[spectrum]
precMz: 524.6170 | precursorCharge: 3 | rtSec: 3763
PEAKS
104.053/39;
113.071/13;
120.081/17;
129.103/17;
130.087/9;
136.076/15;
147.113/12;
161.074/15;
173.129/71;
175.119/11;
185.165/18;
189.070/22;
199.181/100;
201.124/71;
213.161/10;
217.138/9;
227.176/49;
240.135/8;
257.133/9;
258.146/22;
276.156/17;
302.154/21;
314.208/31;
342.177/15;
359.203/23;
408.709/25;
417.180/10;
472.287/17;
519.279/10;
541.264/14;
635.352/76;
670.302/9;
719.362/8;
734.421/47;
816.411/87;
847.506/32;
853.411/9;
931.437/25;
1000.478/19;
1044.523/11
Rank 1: ILLGMLDPAEKDEK
Posterior probability: 0.99
Calculated mass: 1570.8276 Da
Error: +1.0 ppm
Cleavages seen: 8 of 13
Protein match: Peroxiredoxin-6 (PRDX6, P30041)
Species: Homo sapiens
Order not fixed by the main ion series: L3-M5, A9-E10, K11-D12
Assigned peaks:
104.053	M immonium
129.103	y1-H2O
130.087	y1-NH3
147.113	y1
199.181	a2
227.176	b2
258.146	y2-H2O
276.156	y2
302.154	internal LGM
408.709	y7 2+
417.180	internal GMLD
519.279	y4
541.264	internal PAEKD
670.302	internal PAEKDE
719.362	y6
816.411	y7
931.437	y8
1044.523	y9

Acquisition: In terms of species, the sample is from Homo sapiens. Sample conditions: material: liver tissue; method: LC-MS/MS, Q Exactive HF. Which fragmentation method? HCD.